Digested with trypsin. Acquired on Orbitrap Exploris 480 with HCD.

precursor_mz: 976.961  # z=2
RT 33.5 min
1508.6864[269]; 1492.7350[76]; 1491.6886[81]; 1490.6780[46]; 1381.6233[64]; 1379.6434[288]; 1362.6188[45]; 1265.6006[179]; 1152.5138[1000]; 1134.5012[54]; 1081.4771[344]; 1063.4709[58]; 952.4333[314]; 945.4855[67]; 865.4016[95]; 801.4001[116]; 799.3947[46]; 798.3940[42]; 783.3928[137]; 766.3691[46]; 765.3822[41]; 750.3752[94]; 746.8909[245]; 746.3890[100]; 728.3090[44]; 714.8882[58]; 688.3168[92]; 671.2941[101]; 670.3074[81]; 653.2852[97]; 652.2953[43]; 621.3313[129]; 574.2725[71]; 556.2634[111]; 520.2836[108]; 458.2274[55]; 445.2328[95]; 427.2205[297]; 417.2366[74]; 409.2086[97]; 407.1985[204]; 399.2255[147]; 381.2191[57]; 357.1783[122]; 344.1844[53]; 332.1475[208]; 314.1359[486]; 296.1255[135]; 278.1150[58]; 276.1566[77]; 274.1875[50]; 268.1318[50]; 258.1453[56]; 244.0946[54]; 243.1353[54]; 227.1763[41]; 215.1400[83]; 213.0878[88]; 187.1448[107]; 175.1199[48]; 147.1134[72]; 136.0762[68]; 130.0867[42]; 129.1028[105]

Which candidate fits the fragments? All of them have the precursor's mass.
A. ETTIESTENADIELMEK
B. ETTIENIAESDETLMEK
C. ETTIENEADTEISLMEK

B: ETTIENIAESDETLMEK.

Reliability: firm, 99%
Peak annotations: y1-H2O+ = 129.10 | y1-NH3+ = 130.09 | y1+ = 147.11 | int TI-CO = 187.14 | b2-H2O+ = 213.09 | int TI = 215.14 | int IE = 243.14 | int EN = 244.09 | y2-H2O+ = 258.15 | y2+ = 276.16 | b3-H2O+ = 314.14 | b3+ = 332.15 | int TIE = 344.18 | int IEN = 357.18 | y3+ = 407.20 | a4+ = 417.24 | b4-H2O+ = 427.22 | b4+ = 445.23 | int TIEN = 458.23 | y4+ = 520.28 | b5-H2O+ = 556.26 | b5+ = 574.27 | y5+ = 621.33 | b6-H2O+ = 670.31 | b6-NH3+ = 671.29 | b6+ = 688.32 | y6+ = 750.38 | b7-H2O+ = 783.39 | b7+ = 801.40 | y7+ = 865.40 | y8+ = 952.43 | y9-H2O+ = 1063.47 | y9+ = 1081.48 | y10-H2O+ = 1134.50 | y10+ = 1152.51 | y11+ = 1265.60 | y12-NH3+ = 1362.62 | y12+ = 1379.64 | y13-H2O+ = 1490.68 | y13-H2O+ iso1 = 1491.69 | y13+ = 1508.69